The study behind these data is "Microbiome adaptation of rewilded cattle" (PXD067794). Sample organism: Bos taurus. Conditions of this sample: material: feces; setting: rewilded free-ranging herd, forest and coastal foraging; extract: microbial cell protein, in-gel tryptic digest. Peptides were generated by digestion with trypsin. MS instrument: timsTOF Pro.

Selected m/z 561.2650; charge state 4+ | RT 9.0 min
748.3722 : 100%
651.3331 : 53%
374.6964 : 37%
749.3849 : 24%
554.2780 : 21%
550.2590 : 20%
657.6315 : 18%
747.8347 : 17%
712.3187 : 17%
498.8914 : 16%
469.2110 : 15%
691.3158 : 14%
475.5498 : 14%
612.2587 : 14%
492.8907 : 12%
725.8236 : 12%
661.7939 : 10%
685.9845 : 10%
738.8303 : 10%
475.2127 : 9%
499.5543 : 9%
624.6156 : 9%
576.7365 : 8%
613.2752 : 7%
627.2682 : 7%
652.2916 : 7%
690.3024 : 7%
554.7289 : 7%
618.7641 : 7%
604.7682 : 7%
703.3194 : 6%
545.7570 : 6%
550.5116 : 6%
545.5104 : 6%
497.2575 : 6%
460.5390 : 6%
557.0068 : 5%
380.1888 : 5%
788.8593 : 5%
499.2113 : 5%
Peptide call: [Carbamidomethyl]-LTVASHEEM[Oxidation]HNTAPPGQGHR
Chance of being right: 65%
Alternatives: LTVASH[Carbamidomethyl]EEM[Oxidation]HNTAPPGQGHR (10%)
Localization is not certain.
Observed mass: 2241.031 Da
Matched peaks under the best match: 651.3331 y6; 374.6964 y7++; 554.2780 y5; 657.6315 y18+++; 747.8347 b13++; 712.3187 b12++; 498.8914 b13+++; 691.3158 y19+++; 475.5498 b12+++ isotope; 661.7939 b11++; 738.8303 b13-H2O++; 475.2127 b12+++; 624.6156 y17+++; 604.7682 b10++; 703.3194 b12-H2O++; 497.2575 y4; 557.0068 precursor-NH3++++; 788.8593 y14++